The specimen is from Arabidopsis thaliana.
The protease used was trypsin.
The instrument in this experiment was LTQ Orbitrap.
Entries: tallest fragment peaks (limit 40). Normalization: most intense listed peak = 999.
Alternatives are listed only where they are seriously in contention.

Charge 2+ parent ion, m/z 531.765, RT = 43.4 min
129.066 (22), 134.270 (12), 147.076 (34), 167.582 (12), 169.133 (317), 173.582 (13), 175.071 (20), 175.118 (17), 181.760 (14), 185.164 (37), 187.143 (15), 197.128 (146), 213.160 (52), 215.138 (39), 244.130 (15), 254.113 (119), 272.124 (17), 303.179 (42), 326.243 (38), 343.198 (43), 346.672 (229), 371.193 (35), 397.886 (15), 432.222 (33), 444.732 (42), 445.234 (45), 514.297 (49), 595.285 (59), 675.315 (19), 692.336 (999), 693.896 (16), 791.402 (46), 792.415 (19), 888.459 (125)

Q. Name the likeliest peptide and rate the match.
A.
1) SSPVPYEGAR, probability 99%

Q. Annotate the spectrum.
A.
* 129.066 = internal GA
* 147.076 = a2
* 169.133 = internal PV-CO
* 175.071 = b2
* 175.118 = y1
* 197.128 = internal PV
* 244.130 = a3
* 254.113 = b3-H2O
* 272.124 = b3
* 303.179 = y3
* 343.198 = a4
* 346.672 = y6²⁺
* 371.193 = b4
* 432.222 = y4
* 444.732 = y8²⁺
* 445.234 = y8²⁺ M+1
* 595.285 = y5
* 675.315 = y6-NH3
* 692.336 = y6
* 791.402 = y7
* 888.459 = y8

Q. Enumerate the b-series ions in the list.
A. b2, b3 and b4.